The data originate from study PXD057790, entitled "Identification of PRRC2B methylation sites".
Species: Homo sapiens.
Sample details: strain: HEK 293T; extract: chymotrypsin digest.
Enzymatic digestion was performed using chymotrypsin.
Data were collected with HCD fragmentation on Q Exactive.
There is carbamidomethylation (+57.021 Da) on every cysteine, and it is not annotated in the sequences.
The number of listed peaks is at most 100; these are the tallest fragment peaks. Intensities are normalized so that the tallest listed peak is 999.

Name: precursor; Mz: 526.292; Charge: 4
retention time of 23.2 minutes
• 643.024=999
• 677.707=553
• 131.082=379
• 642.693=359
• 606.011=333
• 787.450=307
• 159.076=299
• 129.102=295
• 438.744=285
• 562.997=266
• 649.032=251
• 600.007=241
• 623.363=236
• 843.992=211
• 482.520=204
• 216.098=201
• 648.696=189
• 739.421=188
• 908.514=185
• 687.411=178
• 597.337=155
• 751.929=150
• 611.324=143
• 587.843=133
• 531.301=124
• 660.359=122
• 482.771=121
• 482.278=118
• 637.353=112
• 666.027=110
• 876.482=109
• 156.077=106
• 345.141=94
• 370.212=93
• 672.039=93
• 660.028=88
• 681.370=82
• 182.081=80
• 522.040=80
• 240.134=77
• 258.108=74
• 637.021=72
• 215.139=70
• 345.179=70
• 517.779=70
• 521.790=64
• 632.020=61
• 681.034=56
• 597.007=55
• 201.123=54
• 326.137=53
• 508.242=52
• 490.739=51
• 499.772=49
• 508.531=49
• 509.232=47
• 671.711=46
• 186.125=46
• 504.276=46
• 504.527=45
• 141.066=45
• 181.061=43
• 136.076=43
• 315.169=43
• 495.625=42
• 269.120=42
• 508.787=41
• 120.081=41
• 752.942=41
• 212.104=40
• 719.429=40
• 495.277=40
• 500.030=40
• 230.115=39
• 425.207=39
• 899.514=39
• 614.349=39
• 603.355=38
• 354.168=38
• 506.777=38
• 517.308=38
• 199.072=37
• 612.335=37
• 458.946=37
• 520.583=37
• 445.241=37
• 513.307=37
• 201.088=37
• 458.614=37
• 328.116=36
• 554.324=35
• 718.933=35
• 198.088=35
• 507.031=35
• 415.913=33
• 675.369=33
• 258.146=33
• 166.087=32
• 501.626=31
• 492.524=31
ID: ASQELAEKALGKHKERIGH
Reliability: 99%
Chemical formula: C90H152N30O28
Matched intensity: 53%
Cleavages seen: 14 of 18
Protein match: Heterogeneous nuclear ribonucleoprotein F (HNRNPF, P52597)
Protein positions: 160-178
Measured neutral mass: 2101.139 Da
Order not fixed by the main ion series: G11-K12, E15-G18
Identified fragments:
y1 156.077
y5 611.324
y6 739.421
y6²⁺ 370.212
y7 876.482
y7²⁺ 438.744
y9²⁺ 531.301
y10²⁺ 587.843
y11²⁺ 623.363
y11³⁺ 415.913
y12²⁺ 687.411
y12³⁺ 458.614
y13²⁺ 751.929
y13³⁺ 501.626
y14²⁺ 787.450
y15²⁺ 843.992
y15³⁺ 562.997
y16²⁺ 908.514
y16³⁺ 606.011
y17³⁺ 648.696
y18³⁺ 677.707
y18⁴⁺ 508.531
b2 159.076
y16-H2O²⁺ 899.514
b2-H2O 141.066
a2 131.082
prec-H2O⁴⁺ 521.790
prec-NH3⁴⁺ 522.040
GK internal 186.125
SQ-H2O internal 198.088
AE internal 201.088
SQ internal 216.098
QE-CO internal 230.115
EK-H2O internal 240.134
QE internal 258.108
EK internal 258.146
SQE internal 345.141
y12³⁺ isotope 458.946
y18⁴⁺ isotope 508.787
y17³⁺ isotope 649.032